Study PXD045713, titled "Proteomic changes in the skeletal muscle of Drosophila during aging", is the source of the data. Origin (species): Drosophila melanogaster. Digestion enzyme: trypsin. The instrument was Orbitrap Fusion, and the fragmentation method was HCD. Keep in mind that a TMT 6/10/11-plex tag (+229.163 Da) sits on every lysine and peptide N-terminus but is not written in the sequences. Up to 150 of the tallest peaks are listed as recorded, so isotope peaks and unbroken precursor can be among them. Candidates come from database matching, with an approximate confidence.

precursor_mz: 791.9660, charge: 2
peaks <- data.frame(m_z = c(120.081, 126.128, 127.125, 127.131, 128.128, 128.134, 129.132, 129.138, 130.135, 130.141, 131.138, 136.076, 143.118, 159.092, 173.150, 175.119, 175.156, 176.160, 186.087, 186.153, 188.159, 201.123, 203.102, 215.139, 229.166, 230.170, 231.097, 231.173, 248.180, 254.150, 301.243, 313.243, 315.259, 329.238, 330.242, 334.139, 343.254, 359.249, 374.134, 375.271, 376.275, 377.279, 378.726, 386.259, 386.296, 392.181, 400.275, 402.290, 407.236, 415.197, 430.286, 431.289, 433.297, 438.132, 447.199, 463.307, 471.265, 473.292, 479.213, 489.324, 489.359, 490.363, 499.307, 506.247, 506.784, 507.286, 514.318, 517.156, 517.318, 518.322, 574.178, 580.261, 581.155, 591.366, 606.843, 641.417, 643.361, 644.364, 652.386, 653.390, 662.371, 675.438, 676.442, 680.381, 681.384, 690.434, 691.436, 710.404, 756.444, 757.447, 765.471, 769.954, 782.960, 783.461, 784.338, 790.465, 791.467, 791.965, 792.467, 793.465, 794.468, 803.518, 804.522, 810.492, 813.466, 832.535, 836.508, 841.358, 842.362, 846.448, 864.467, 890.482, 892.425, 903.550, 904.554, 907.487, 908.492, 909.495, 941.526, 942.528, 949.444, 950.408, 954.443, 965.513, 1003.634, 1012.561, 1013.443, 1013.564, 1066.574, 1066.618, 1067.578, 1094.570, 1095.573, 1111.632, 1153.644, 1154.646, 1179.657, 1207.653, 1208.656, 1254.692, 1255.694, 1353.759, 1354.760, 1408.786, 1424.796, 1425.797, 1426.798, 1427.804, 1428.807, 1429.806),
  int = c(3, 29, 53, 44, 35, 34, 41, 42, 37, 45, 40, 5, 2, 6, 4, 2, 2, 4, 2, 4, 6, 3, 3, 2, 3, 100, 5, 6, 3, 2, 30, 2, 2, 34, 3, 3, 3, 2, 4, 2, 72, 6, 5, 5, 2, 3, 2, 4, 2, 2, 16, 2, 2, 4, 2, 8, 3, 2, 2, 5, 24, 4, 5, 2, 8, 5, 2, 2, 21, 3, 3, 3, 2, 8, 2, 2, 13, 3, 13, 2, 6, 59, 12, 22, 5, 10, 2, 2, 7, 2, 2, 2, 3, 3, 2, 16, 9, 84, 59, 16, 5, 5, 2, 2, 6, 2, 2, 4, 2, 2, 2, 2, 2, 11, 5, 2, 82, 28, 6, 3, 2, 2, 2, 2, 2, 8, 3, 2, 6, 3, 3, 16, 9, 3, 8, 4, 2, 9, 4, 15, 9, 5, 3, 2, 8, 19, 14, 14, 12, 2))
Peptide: VTSYLDWIK (prob. 0.99)
Modified residues: only the fixed ones | Formula: C70[13C]8H121N13[15N]2O19 | Calculated mass: 1581.9172 Da | Bond coverage: 7 of 8 | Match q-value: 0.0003 | Order not fixed by the main ion series: L5-D6
Fragment ions: 126.128 is reporter ion, 127.125 is reporter ion, 127.131 is reporter ion, 128.128 is reporter ion, 128.134 is reporter ion, 129.132 is reporter ion, 129.138 is reporter ion, 130.135 is reporter ion, 130.141 is reporter ion, 131.138 is reporter ion, 136.076 is imm Y, 159.092 is imm W, 230.170 is tag ion, 231.173 is tag ion M+1, 301.243 is a1, 329.238 is b1, 330.242 is b1 M+1, 359.249 is y1-NH3, 376.275 is y1, 377.279 is y1 M+1, 392.181 is internal YLD, 402.290 is a2, 415.197 is internal LDW, 430.286 is b2, 431.289 is b2 M+1, 479.213 is internal SYLD, 489.324 is a3, 489.359 is y2, 490.363 is y2 M+1, 499.307 is b3-H2O, 517.318 is b3, 518.322 is b3 M+1, 652.386 is a4, 653.390 is a4 M+1, 662.371 is b4-H2O, 675.438 is y3, 676.442 is y3 M+1, 680.381 is b4, 681.384 is b4 M+1, 782.960 is precursor-H2O++, 783.461 is precursor-H2O++ M+1, 791.965 is precursor++, 792.467 is precursor++ M+1, 890.482 is b6-H2O, 903.550 is y5, 904.554 is y5 M+1, 908.492 is b6, 909.495 is b6 M+1, 1066.574 is a7, 1066.618 is y6, 1067.578 is a7 M+1, 1094.570 is b7, 1095.573 is b7 M+1, 1153.644 is y7, 1154.646 is y7 M+1, 1179.657 is a8, 1207.653 is b8, 1208.656 is b8 M+1, 1254.692 is y8, 1255.694 is y8 M+1